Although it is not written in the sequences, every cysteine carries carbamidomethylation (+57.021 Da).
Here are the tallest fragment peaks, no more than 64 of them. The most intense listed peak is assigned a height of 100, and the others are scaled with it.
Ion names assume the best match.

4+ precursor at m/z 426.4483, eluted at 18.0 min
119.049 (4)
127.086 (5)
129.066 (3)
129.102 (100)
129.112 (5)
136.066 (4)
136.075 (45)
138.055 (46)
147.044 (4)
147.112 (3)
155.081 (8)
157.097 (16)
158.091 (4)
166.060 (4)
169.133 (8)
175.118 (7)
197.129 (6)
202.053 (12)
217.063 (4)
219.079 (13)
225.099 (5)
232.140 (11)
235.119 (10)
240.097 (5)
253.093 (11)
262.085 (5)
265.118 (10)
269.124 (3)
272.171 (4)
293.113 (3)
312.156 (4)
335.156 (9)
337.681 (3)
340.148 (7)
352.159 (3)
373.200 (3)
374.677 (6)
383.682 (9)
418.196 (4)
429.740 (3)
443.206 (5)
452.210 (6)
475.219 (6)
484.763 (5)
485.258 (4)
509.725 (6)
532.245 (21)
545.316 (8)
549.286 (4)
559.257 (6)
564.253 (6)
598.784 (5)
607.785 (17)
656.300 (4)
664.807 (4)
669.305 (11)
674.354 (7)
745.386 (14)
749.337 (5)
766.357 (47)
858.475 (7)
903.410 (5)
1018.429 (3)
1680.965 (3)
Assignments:
a(2): 129.102
Imm-R: 129.112
b(2): 157.097
y(1)-NH3: 158.091
int PV-CO: 169.133
y(1): 175.118
int PV: 197.129
int AM(+15.99): 219.079
int DH-CO: 225.099
y(2): 232.140
int HP: 235.119
int DH: 253.093
int M(+15.99)N: 262.085
int PVD: 312.156
y(7)++: 335.156
y(10)+++: 340.148
int VDH: 352.159
y(8)-H2O++: 374.677
y(8)++: 383.682
y(9)-H2O++: 443.206
y(9)++: 452.210
y(5): 475.219
y(10)++: 509.725
y(6): 532.245
y(11)++: 559.257
y(12)-H2O++: 598.784
y(12)++: 607.785
y(13)-NH3++: 656.300
y(13)++: 664.807
y(7): 669.305
y(8)-NH3: 749.337
y(8): 766.357
y(9): 903.410
y(10): 1018.429
Suggested sequence: GVAM(+15.99)NPVDHPHGGGEGR [99%]
Molecular formula: C69H107N25O24S
Precursor error: -0.0 ppm
Matched intensity: 62%
Backbone bonds with an ion: 12 of 16
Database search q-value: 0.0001
Observed mass: 1701.764 Da

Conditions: The sample was digested using trypsin. Run on Q Exactive, fragmented with HCD.